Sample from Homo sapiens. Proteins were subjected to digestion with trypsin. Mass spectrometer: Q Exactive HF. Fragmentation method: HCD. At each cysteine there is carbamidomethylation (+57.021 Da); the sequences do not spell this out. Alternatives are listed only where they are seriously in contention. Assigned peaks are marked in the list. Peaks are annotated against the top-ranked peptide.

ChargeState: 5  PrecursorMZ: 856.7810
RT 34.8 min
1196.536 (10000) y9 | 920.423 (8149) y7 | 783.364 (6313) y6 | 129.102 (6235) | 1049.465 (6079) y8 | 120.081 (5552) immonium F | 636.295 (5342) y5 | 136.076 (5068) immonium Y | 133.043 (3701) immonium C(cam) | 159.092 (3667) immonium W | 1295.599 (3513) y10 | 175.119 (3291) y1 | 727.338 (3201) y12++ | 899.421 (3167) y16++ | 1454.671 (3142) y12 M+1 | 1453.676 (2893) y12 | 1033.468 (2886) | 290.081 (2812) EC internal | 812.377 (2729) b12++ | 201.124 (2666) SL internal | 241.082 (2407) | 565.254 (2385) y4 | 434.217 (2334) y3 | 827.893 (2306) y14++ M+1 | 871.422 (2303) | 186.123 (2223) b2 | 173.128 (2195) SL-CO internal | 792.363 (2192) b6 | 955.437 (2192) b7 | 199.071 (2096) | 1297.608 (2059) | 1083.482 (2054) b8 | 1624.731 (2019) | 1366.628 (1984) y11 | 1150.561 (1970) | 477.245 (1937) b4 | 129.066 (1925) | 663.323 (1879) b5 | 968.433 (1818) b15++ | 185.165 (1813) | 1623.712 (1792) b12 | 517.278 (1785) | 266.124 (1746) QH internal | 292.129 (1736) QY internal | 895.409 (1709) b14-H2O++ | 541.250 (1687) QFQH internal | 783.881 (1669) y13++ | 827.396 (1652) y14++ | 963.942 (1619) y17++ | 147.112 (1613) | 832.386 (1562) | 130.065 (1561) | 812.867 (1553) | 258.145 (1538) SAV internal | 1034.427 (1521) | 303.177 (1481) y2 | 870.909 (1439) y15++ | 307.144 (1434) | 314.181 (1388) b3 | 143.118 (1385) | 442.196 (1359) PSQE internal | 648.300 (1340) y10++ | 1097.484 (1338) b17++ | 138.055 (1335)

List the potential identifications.
GKQYWEYQFQHQPSQEECEGSSLSAVFEHFAMMQR (very strong, 99%)

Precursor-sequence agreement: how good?
Since the calculated m/z is 856.7797, the error works out to +1.5 ppm.

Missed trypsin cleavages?
1, after K2.

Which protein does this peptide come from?
Vitronectin (VTN, P04004), residues 276 to 310.